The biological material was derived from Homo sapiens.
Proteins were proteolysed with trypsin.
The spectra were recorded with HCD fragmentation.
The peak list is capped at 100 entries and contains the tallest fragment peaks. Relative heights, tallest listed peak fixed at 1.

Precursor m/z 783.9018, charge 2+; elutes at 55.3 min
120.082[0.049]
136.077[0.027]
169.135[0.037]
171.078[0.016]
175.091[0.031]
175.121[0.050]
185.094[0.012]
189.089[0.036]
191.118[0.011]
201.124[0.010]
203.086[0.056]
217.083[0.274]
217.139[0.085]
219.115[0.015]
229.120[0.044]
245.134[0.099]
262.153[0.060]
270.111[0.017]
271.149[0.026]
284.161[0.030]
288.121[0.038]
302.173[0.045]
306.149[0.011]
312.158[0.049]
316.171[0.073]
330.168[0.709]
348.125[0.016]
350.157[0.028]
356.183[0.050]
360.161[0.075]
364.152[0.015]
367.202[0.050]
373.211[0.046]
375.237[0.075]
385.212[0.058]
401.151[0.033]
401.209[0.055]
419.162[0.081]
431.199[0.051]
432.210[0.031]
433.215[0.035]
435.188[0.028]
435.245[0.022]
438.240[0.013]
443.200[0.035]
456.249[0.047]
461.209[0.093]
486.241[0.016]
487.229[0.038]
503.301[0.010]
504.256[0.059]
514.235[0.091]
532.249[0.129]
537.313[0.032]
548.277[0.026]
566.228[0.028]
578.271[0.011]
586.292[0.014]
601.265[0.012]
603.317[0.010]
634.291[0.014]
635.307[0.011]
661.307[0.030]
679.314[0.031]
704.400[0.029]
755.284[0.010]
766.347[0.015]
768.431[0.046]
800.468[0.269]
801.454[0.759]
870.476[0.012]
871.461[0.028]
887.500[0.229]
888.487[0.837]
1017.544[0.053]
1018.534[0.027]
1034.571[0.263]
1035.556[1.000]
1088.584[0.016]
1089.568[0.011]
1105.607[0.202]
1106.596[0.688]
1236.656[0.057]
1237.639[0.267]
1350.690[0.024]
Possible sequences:
1. TDLMAFSPSLQ[+0.9840]LSR [0.99]
Calculated monoisotopic mass: 1565.7759 Da | Precursor mass error: +8.4 ppm | Protein: Protocadherin alpha-12 (PCDHA12, Q9UN75) | Protein positions: 767-780 | Species: Homo sapiens | Measured neutral mass: 1565.789 Da
Fragment ions:
1035.56 → y9
888.49 → y8
801.45 → y7
330.17 → b3
1106.60 → y10
217.08 → b2
1237.64 → y11
532.25 → b5
245.13 → internal-LM
461.21 → b4
514.24 → b5-18
217.14 → internal-LM-28
360.16 → internal-DLM
375.24 → y3
316.17 → internal-LMA
262.15 → y2
504.26 → a5
385.21 → internal-SPSL
203.09 → internal-MA
1017.54 → y9-18
431.20 → internal-DLMA
175.12 → y1
312.16 → b3-18
120.08 → F immonium
302.17 → a3
229.12 → internal-DL
189.09 → a2
443.20 → b4-18
433.22 → a4
679.31 → b6
175.09 → internal-MA-28
661.31 → b6-18
704.40 → y6
871.46 → y8-17
350.16 → internal-MAF
1018.53 → y9-17
1088.58 → y10-18
219.12 → internal-AF
766.35 → b7
185.09 → internal-SP
870.48 → y8-18
191.12 → internal-AF-28
1089.57 → y10-17
306.15 → internal-AFS
201.12 → internal-SL